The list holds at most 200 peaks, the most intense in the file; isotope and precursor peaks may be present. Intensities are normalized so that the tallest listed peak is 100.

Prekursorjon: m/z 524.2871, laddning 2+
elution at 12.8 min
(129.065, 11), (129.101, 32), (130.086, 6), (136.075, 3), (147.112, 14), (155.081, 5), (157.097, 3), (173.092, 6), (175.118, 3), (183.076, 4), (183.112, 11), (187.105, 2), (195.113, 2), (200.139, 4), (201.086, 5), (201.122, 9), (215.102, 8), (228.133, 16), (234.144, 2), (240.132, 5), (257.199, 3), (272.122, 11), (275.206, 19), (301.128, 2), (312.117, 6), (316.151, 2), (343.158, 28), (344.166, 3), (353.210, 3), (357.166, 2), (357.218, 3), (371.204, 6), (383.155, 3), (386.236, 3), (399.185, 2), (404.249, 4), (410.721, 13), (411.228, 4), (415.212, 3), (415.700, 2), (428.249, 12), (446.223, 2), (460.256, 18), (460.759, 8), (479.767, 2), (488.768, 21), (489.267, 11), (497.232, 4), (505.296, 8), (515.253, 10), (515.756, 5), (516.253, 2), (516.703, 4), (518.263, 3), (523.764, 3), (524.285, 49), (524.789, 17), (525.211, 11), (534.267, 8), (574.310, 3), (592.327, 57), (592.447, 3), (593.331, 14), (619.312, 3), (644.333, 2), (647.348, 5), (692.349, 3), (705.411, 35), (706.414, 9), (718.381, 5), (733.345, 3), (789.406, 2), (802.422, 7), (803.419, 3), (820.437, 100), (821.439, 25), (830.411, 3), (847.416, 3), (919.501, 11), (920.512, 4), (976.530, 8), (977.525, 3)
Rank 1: AGVDISTEKK
Confidence: 0.99
Modifications: none
Calculated monoisotopic mass: 1046.5608 Da
Precursor error: -1.1 ppm
Cleavages seen: 9 of 9
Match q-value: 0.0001
Protein's organism: Caenorhabditis elegans
Observed mass: 1046.560 Da
Order taken from the database: none
Explained peaks: 147.112 = y1 | 275.206 = y2 | 404.249 = y3 | 505.296 = y4 | 592.327 = y5 | 705.411 = y6 | 353.210 = y6++ | 820.437 = y7 | 410.721 = y7++ | 919.501 = y8 | 460.256 = y8++ | 976.530 = y9 | 488.768 = y9++ | 129.065 = b2 | 228.133 = b3 | 343.158 = b4 | 129.101 = y1-H2O | 130.086 = y1-NH3 | 386.236 = y3-H2O | 574.310 = y5-H2O | 802.422 = y7-H2O | 479.767 = y9-H2O++ | 200.139 = a3 | 524.285 = p++ | 157.097 = internal-GV | 183.112 = internal-IS-H2O | 187.105 = internal-VD-CO | 201.122 = internal-IS | 215.102 = internal-VD | 272.122 = internal-GVD | 316.151 = internal-DIS | 446.223 = internal-STEK | 460.759 = y8++ iso1 | 489.267 = y9++ iso1 | 524.789 = p++ iso1 | 593.331 = y5 iso1 | 706.414 = y6 iso1 | 803.419 = y7-H2O iso1 | 821.439 = y7 iso1 | 920.512 = y8 iso1 | 977.525 = y9 iso1

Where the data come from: Organism: Caenorhabditis elegans. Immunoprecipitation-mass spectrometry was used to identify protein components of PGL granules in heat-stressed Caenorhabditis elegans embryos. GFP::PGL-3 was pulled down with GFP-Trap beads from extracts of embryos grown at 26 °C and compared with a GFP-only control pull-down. Sample conditions: material: embryos; treatment: heat stress (26 °C); extract: GFP-Trap immunoprecipitation. enzyme=trypsin. Spectra were acquired by HCD fragmentation; the instrument was Orbitrap Exploris 480.